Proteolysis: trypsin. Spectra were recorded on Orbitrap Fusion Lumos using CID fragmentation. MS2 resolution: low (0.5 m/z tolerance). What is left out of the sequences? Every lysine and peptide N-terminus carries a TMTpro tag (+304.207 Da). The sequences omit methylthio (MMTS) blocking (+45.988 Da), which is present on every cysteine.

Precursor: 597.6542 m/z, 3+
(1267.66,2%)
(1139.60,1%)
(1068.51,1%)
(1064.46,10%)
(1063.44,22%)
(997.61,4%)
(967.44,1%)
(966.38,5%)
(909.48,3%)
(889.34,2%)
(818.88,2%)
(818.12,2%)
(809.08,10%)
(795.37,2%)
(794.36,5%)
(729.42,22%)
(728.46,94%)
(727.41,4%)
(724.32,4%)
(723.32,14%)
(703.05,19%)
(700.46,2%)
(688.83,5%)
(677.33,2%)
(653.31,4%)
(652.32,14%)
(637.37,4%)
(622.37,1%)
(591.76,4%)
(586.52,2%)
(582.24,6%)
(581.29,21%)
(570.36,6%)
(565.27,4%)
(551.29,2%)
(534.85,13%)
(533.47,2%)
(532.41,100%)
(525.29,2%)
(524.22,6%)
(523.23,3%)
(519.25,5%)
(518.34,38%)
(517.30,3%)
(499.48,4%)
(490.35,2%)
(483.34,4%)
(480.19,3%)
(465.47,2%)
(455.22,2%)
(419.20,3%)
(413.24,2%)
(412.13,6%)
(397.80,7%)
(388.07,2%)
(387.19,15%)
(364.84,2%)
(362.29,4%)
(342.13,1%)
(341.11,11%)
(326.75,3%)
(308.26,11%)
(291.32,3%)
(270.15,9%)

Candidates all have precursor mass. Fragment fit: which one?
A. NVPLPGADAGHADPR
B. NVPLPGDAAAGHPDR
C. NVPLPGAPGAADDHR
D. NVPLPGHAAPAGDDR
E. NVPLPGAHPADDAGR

The answer is B. How many b and y ions does each candidate match? 19 for A, 26 for B, 11 for C, 13 for D and 12 for E.

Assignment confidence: 99%
Annotation: 532.41 -> y11^2, 728.46 -> b4, 518.34 -> b2, 729.42 -> b4 M+1, 1063.44 -> y11, 581.29 -> y5, 703.05 -> b12^2, 387.19 -> y3, 723.32 -> y7, 652.32 -> y6, 534.85 -> b8^2, 308.26 -> b3^2, 1064.46 -> y11 M+1, 809.08 -> b14^2, 397.80 -> y8^2, 570.36 -> b9^2, 582.24 -> y5 M+1, 524.22 -> y4, 966.38 -> y10, 794.36 -> y8, 519.25 -> b2 M+1, 997.61 -> b7, 362.29 -> y7^2, 724.32 -> y7 M+1, 499.48 -> b7^2, 637.37 -> y13^2, 653.31 -> y6 M+1, 326.75 -> y6^2, 909.48 -> y9, 523.23 -> y11-H2O^2, 419.20 -> b1, 291.32 -> y5^2, 455.22 -> y9^2, 388.07 -> y3 M+1, 795.37 -> y8 M+1, 700.46 -> a4, 1267.66 -> b11, 525.29 -> y4 M+1, 1139.60 -> b9, 967.44 -> y10 M+1